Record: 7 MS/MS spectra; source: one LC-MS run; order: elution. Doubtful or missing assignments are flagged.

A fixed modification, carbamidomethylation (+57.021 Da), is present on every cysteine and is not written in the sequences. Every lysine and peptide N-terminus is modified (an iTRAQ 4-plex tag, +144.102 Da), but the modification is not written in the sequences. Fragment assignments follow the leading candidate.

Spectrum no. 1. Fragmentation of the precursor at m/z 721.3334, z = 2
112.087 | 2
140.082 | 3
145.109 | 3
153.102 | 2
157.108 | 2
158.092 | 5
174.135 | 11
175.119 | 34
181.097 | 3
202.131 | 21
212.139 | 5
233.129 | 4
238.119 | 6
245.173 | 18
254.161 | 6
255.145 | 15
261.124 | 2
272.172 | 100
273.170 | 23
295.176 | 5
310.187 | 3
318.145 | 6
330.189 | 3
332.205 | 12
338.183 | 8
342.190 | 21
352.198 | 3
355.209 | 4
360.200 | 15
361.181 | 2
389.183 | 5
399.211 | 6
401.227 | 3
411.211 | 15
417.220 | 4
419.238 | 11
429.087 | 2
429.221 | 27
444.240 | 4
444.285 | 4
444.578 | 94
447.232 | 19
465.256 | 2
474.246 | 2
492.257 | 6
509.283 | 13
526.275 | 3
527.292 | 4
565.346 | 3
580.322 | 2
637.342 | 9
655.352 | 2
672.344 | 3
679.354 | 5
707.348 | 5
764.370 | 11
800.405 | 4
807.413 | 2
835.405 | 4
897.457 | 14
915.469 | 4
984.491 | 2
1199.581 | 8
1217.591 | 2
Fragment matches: y1 at 175.119; y2 at 272.172; b1 at 202.131; b2 at 273.170; b3 at 360.200; b4 at 447.232; b6 at 707.348; b7 at 764.370; b8 at 835.405; y1-H2O at 157.108; y1-NH3 at 158.092; y2-H2O at 254.161; y2-NH3 at 255.145; y3-H3PO4 at 355.209; y5-H3PO4 at 509.283; y6-H3PO4 at 580.322; y7-H3PO4 at 637.342; y8-H3PO4 at 800.405; y9-H3PO4 at 897.457; y10-H3PO4 at 984.491; b3-H2O at 342.190; b4-H2O at 429.221; b5-H2O at 526.275; a1 at 174.135; a2 at 245.173; a3 at 332.205; a4 at 419.238; a6 at 679.354; a8 at 807.413; precursor-H3PO4(2+) at 672.344; int(PY-CO) at 233.129; int(PY) at 261.124; int(PYG) at 318.145; int(PYGA) at 389.183; imm R-NH3 at 112.087; tag ion at 145.109
Rank 1: GASSPYGAPGT[Phospho]PR [99%]
Calculated mass: 1440.6520 Da; Share of listed intensity explained: 68%

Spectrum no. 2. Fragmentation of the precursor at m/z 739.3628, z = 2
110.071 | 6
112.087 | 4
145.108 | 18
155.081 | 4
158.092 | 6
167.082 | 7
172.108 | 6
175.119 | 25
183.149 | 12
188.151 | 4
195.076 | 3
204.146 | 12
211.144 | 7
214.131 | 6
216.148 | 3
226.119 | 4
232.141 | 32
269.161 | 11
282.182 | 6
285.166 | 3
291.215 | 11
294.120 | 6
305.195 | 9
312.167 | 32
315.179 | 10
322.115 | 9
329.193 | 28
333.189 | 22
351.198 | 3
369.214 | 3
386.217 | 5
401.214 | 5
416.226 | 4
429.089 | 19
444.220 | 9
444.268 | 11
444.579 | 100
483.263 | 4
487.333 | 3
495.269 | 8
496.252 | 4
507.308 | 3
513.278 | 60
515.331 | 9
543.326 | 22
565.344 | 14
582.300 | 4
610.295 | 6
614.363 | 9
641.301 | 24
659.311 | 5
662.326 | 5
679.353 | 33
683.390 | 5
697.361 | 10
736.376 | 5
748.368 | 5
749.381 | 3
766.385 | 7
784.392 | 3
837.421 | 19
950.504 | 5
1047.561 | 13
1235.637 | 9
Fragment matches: y1 at 175.119; y3 at 329.193; y4 at 416.226; y5 at 513.278; b1 at 232.141; b2 at 333.189; b4 at 543.326; b5 at 614.363; y1-NH3 at 158.092; y2-H2O at 214.131; y3-NH3 at 312.167; y5-H2O at 495.269; y5-NH3 at 496.252; y6-H3PO4 at 582.300; y7-H3PO4 at 679.353; y8-H3PO4 at 766.385; y9-H3PO4 at 837.421; y10-H3PO4 at 950.504; y11-H3PO4 at 1047.561; b2-H2O at 315.179; b6-H2O at 683.390; a1 at 204.146; a2 at 305.195; a4 at 515.331; int(PG) at 155.081; int(PL-CO) at 183.149; int(PL) at 211.144; int(PLA) at 282.182; int(PLAS) at 369.214; imm R-NH3 at 112.087; tag ion at 145.108
Rank 1: STPLASPS[Phospho]PSPGR [70%]; alternatively STPLAS[Phospho]PSPSPGR [30%]
The doubt is over which residue is modified.

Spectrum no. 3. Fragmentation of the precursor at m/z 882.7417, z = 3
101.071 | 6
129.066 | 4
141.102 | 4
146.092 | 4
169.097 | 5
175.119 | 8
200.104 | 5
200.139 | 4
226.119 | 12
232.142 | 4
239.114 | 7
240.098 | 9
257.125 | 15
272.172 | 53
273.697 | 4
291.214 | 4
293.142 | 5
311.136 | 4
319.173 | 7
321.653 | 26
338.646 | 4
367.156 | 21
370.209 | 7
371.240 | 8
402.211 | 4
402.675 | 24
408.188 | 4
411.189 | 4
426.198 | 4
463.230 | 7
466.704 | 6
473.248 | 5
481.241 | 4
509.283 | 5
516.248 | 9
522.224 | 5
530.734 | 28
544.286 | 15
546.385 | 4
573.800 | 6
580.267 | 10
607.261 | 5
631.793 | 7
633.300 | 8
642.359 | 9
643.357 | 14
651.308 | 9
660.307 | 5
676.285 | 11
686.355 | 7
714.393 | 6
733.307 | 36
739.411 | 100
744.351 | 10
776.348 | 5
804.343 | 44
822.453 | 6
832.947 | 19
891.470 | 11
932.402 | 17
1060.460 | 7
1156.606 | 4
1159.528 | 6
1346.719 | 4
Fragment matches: y1 at 175.119; y3 at 371.240; y6 at 642.359; y7 at 739.411; y7(2+) at 370.209; y12(2+) at 631.793; y13(2+) at 660.307; y15(2+) at 744.351; b2 at 402.211; b3 at 516.248; b4 at 676.285; b5 at 733.307; b6 at 804.343; b7 at 932.402; b8 at 1060.460; b9 at 1159.528; y8-H3PO4 at 822.453; a6 at 776.348; int(GA) at 129.066; int(PA-CO) at 141.102; int(PA) at 169.097; int(AQ) at 200.104; int(PAG) at 226.119; int(QQ) at 257.125; int(PAGPGT) at 481.241; imm Q at 101.071
Rank 1: QENCGAQQVPAGPGTST[Phospho]PPSSPVR [90%]
Calculated mass: 2645.2027 Da; Share of listed intensity explained: 49%

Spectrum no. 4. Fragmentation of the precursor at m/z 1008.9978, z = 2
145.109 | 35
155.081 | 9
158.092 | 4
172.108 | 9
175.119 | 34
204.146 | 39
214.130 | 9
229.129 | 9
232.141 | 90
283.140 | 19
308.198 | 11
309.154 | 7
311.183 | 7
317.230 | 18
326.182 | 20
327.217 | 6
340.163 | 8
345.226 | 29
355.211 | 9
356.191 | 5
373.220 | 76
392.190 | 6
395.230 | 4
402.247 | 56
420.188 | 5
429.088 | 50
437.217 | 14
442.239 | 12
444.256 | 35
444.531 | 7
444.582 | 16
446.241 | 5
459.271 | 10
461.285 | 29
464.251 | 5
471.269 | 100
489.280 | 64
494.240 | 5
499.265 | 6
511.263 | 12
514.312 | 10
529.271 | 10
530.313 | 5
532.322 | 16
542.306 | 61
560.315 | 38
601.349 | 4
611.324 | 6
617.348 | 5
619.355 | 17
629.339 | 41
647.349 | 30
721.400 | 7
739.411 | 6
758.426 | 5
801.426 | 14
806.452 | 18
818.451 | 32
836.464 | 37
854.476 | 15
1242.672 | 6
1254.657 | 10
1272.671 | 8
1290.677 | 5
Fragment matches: y1 at 175.119; y3 at 373.220; b1 at 232.141; b2 at 345.226; b3 at 402.247; b4 at 489.280; b5 at 560.315; b6 at 647.349; b8 at 801.426; y1-NH3 at 158.092; y3-H2O at 355.211; y3-NH3 at 356.191; y4-H3PO4 at 442.239; y5-H3PO4 at 529.271; y7-H3PO4 at 739.411; y8-H3PO4 at 836.464; y13-H3PO4 at 1272.671; b2-H2O at 327.217; b4-H2O at 471.269; b5-H2O at 542.306; b6-H2O at 629.339; a1 at 204.146; a2 at 317.230; a4 at 461.285; a5 at 532.322; a6 at 619.355; int(PG) at 155.081; int(PGQ) at 283.140; int(PPL) at 308.198; int(PGPG) at 309.154; int(GPGQ) at 340.163; int(PPLS) at 395.230; int(PGPGQ) at 437.217; tag ion at 145.109
Rank 1: SLGSASPGPGQPPLSS[Phospho]PTR [85%]; alternatively SLGSASPGPGQPPLS[Phospho]SPTR [10%]
The doubt is over which residue is modified.
Calculated mass: 2015.9799 Da; Share of listed intensity explained: 74%

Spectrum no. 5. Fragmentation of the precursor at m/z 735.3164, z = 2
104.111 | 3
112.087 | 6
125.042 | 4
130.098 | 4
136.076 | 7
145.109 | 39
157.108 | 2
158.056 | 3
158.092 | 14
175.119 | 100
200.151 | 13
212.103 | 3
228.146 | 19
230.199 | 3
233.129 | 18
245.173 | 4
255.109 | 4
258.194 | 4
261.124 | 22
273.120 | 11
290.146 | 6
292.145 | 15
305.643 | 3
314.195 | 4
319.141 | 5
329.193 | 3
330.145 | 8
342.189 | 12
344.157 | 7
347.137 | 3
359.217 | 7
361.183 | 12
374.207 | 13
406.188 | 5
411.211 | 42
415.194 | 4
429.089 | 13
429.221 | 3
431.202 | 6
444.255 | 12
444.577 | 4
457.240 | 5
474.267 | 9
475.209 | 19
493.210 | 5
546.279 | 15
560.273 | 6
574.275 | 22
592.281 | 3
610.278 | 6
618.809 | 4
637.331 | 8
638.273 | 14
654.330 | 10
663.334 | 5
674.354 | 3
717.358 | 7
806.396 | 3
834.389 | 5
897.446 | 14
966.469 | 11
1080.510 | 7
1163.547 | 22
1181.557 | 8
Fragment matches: y1 at 175.119; y2 at 290.146; y3 at 361.183; y4 at 474.267; y5 at 637.331; y7 at 897.446; b1 at 292.145; b2 at 406.188; y1-H2O at 157.108; y1-NH3 at 158.092; y2-NH3 at 273.120; y3-NH3 at 344.157; y4-NH3 at 457.240; y6-NH3 at 717.358; y8-H3PO4 at 966.469; y9-H3PO4 at 1080.510; b2-CH4SO at 342.189; b3-H3PO4 at 475.209; b4-H3PO4 at 638.273; int(PYL) at 374.207; int(PYLAD) at 560.273; imm R-NH3 at 112.087; imm Y at 136.076; tag ion at 145.109
Rank 1: M[Oxidation]NS[Phospho]YPYLADR [99%]
Calculated mass: 1468.6180 Da; Share of listed intensity explained: 51%

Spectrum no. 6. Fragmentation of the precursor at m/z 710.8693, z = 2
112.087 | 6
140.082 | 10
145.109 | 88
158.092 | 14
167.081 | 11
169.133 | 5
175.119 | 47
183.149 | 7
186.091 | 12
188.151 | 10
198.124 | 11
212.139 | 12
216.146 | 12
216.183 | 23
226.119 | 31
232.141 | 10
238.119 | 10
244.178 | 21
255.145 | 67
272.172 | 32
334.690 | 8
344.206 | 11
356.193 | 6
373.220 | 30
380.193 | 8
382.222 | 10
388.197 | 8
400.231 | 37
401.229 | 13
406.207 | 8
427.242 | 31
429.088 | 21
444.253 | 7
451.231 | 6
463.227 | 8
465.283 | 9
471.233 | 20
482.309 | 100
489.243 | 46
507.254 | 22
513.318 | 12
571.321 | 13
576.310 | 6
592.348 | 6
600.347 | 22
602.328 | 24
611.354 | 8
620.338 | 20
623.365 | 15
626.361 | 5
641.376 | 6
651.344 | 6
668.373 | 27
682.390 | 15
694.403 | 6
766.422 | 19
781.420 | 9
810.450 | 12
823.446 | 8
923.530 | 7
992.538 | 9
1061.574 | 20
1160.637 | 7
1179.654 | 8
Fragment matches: y1 at 175.119; y2 at 272.172; y4 at 482.309; y5 at 611.354; y6 at 682.390; y7 at 810.450; y8 at 923.530; b1 at 244.178; y1-NH3 at 158.092; y2-NH3 at 255.145; y4-NH3 at 465.283; b3-H3PO4 at 400.231; b4-H3PO4 at 513.318; b5-H3PO4 at 641.376; a1 at 216.183; imm R-NH3 at 112.087; tag ion at 145.109; b3-H3PO4+i at 401.229
Rank 1: VSS[Phospho]LQAEPLPR [90%]; alternatively VS[Phospho]SLQAEPLPR [10%]
The doubt is over which residue is modified.
Calculated mass: 1419.7245 Da; Share of listed intensity explained: 45%

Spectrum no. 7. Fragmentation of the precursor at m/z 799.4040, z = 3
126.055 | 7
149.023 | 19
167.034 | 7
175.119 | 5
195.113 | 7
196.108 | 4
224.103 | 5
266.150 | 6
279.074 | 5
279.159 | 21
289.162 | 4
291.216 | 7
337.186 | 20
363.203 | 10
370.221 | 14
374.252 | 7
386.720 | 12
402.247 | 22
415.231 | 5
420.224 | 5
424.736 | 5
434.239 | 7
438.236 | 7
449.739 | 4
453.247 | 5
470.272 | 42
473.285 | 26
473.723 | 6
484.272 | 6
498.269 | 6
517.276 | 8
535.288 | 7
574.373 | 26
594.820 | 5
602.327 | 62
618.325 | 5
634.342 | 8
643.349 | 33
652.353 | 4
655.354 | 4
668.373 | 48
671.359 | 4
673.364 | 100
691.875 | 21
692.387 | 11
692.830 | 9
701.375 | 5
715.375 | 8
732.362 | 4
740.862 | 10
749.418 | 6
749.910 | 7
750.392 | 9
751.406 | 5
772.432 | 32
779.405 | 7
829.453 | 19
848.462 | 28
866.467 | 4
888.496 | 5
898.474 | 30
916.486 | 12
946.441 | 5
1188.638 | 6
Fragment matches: y1 at 175.119; y4 at 470.272; y6 at 668.373; y8 at 946.441; y8(2+) at 473.723; y14(2+) at 740.862; y22(3+) at 732.362; b2 at 289.162; b3 at 402.247; b4 at 473.285; b5 at 602.327; b6 at 673.364; b7 at 772.432; b8 at 829.453; b9 at 916.486; y4-NH3 at 453.247; y7-H3PO4 at 751.406; y8-H3PO4 at 848.462; y8-H3PO4(2+) at 424.736; y12-H3PO4 at 1188.638; y12-H3PO4(2+) at 594.820; y13-H3PO4(2+) at 643.349; y14-H3PO4(2+) at 691.875; b6-H2O at 655.354; b9-H2O at 898.474; a3 at 374.252; a9 at 888.496; int(PP) at 195.113; int(PPA) at 266.150; int(PT[Phospho]) at 279.074; int(PPAA) at 337.186; int(PPPA) at 363.203; int(PPPAA) at 434.239; int(PPAAT) at 438.236; int(PPPAAT) at 535.288; y14-H3PO4(2+)+i at 692.387
Rank 1: GSLAEAVGSPPPAATPT[Phospho]PTPPTR [95%]
Calculated mass: 2395.1906 Da; Share of listed intensity explained: 73%

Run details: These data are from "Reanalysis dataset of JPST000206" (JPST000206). The sample material stems from Homo sapiens. IMAC phosphopeptide enrichment, iTRAQ labelling (metastatic 116/117, parent 114/115), SCX fractionation, reversed-phase LC-MS/MS on LTQ Orbitrap Velos with HCD or CID fragmentation. The sample: strain: HCT116; material: cells; extract: IMAC phosphopeptide enrichment; itraq mix: metastatic clone (116, 117) and non-metastatic parent clone (114, 115). Proteolysis: trypsin. Spectrometer: LTQ Orbitrap Velos.